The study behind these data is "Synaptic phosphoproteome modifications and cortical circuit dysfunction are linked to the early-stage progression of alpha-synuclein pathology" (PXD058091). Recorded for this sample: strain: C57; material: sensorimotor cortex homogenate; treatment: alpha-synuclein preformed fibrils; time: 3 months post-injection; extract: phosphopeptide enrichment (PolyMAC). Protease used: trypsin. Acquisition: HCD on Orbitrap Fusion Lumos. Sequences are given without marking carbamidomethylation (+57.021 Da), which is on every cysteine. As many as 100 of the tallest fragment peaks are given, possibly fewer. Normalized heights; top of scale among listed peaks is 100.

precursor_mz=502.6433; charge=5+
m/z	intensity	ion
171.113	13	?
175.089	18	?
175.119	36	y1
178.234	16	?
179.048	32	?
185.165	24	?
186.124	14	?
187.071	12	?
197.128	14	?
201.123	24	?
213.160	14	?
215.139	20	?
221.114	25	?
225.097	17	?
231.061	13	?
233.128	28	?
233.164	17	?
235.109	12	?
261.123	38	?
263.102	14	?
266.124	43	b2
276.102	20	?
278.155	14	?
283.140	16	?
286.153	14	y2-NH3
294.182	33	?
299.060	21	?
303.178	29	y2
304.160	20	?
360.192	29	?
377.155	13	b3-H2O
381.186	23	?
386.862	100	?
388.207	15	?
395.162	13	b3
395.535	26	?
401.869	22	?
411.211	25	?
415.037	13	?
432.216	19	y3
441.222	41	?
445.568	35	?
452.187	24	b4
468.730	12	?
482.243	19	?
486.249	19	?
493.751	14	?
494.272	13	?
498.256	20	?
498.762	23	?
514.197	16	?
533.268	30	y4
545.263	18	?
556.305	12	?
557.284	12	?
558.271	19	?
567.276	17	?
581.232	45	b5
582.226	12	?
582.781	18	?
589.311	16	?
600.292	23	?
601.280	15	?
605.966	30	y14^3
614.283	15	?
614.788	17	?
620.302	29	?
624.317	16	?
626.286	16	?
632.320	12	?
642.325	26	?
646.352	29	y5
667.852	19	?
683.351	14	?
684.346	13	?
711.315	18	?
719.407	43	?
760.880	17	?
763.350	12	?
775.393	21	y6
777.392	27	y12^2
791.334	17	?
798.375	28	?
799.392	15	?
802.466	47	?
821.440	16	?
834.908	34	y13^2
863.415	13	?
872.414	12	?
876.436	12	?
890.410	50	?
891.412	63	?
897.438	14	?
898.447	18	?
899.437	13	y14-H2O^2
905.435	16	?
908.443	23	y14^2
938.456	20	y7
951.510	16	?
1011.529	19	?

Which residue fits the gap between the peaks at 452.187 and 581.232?
The gap amounts to 129.045; the matching residue is glutamate (E) at residue mass 129.043.

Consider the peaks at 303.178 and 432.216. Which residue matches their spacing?
The gap amounts to 129.038; the matching residue is glutamate (E) at residue mass 129.043.

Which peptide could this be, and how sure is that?
HQEGEIFDTEKEKYEITEQR [99%]
Probable co-eluting peptide: GISHVIVDEIHER (3+, m/z 501.94): b2 = 171.113; y2 = 304.160; y3 = 441.222; b5 = 494.272; y5 = 683.351; y6 = 798.375; y7 = 897.438